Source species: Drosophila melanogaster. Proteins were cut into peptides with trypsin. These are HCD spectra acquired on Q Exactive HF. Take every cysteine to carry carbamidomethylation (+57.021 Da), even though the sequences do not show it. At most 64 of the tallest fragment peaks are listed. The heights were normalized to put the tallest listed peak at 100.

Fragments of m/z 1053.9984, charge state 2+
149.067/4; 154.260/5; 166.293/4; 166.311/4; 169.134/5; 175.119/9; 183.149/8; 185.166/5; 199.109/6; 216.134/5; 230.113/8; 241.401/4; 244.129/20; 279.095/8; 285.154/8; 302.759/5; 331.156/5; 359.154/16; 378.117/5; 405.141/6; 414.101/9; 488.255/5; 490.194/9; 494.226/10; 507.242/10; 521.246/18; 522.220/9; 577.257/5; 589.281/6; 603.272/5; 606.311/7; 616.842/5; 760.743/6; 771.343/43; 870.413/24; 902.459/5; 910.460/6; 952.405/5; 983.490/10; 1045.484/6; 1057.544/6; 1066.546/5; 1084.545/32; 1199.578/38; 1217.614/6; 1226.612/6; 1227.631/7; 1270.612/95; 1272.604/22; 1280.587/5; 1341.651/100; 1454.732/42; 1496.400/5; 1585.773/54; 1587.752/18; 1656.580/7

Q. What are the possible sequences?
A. YDSGVMLAADTLVSYGSMAR, very high, 99%

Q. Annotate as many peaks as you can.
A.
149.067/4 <?>; 154.260/5 <?>; 166.293/4 <?>; 166.311/4 <?>; 169.134/5 <?>; 175.119/9 <y1>; 183.149/8 <?>; 185.166/5 <?>; 199.109/6 <?>; 216.134/5 <?>; 230.113/8 <?>; 241.401/4 <?>; 244.129/20 <int(SGV)>; 279.095/8 <b2>; 285.154/8 <?>; 302.759/5 <?>; 331.156/5 <?>; 359.154/16 <int(DSGV)>; 378.117/5 <?>; 405.141/6 <b4-H2O>; 414.101/9 <?>; 488.255/5 <?>; 490.194/9 <?>; 494.226/10 <a5>; 507.242/10 <?>; 521.246/18 <y5>; 522.220/9 <b5>; 577.257/5 <?>; 589.281/6 <?>; 603.272/5 <?>; 606.311/7 <?>; 616.842/5 <?>; 760.743/6 <?>; 771.343/43 <y7>; 870.413/24 <y8>; 902.459/5 <?>; 910.460/6 <?>; 952.405/5 <?>; 983.490/10 <y9>; 1045.484/6 <precursor-NH3²⁺>; 1057.544/6 <?>; 1066.546/5 <y10-H2O>; 1084.545/32 <y10>; 1199.578/38 <y11>; 1217.614/6 <?>; 1226.612/6 <?>; 1227.631/7 <?>; 1270.612/95 <y12>; 1272.604/22 <?>; 1280.587/5 <?>; 1341.651/100 <y13>; 1454.732/42 <y14>; 1496.400/5 <?>; 1585.773/54 <y15>; 1587.752/18 <?>; 1656.580/7 <?>